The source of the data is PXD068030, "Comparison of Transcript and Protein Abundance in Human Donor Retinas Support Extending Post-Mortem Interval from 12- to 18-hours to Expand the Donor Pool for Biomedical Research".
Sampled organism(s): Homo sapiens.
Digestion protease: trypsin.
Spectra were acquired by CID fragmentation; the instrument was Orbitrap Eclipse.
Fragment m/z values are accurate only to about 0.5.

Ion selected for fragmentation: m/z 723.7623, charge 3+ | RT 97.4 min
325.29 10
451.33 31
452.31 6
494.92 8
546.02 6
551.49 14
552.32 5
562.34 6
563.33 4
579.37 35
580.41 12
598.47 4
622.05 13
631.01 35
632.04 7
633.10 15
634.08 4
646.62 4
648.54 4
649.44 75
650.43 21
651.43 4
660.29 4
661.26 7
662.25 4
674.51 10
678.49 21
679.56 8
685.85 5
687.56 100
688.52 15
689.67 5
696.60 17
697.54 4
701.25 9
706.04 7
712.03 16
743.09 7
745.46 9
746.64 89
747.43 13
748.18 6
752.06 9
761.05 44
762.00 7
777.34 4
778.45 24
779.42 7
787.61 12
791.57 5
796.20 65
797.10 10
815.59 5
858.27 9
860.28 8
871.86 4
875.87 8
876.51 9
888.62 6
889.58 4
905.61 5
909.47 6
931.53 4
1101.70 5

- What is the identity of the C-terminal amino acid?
  The residue is lysine (K).

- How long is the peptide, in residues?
  Its length is 14 residues.

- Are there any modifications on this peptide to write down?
  Yes, a TMTpro tag on the N-terminus and a TMTpro tag on K14.

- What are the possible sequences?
    (+304.21)-LLMLIDSSTLEPTK(+304.21) - very high, 99%

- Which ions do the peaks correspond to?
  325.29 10 y3(2+)
451.33 31 y1
452.31 6 y1 isotope
494.92 8 ?
546.02 6 b7(2+)
551.49 14 ?
552.32 5 ?
562.34 6 ?
563.33 4 ?
579.37 35 ?
580.41 12 ?
598.47 4 ?
622.05 13 ?
631.01 35 b9-18(2+)
632.04 7 ?
633.10 15 ?
634.08 4 ?
646.62 4 ?
648.54 4 ?
649.44 75 y3
650.43 21 y3 isotope
651.43 4 ?
660.29 4 ?
661.26 7 ?
662.25 4 ?
674.51 10 ?
678.49 21 ?
679.56 8 ?
685.85 5 ?
687.56 100 b10-18(2+)
688.52 15 ?
689.67 5 ?
696.60 17 b10(2+)
697.54 4 ?
701.25 9 ?
706.04 7 ?
712.03 16 ?
743.09 7 ?
745.46 9 y11-18(2+)
746.64 89 ?
747.43 13 ?
748.18 6 ?
752.06 9 b11-18(2+)
761.05 44 b11(2+)
762.00 7 ?
777.34 4 ?
778.45 24 y4
779.42 7 y4 isotope
787.61 12 ?
791.57 5 ?
796.20 65 ?
797.10 10 ?
815.59 5 ?
858.27 9 ?
860.28 8 ?
871.86 4 ?
875.87 8 ?
876.51 9 y13(2+)
888.62 6 b5
889.58 4 b5 isotope
905.61 5 ?
909.47 6 ?
931.53 4 ?
1101.70 5 ?

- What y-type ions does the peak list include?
  y1, y3, y4 and y13.

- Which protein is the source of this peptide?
  Serine-protein kinase ATM (ATM, Q13315), residues 927 to 940.

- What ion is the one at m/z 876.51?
  The ion y13(2+) accounts for m/z 876.51: the last 13 residues (LMLIDSSTLEPTK), charge 2+.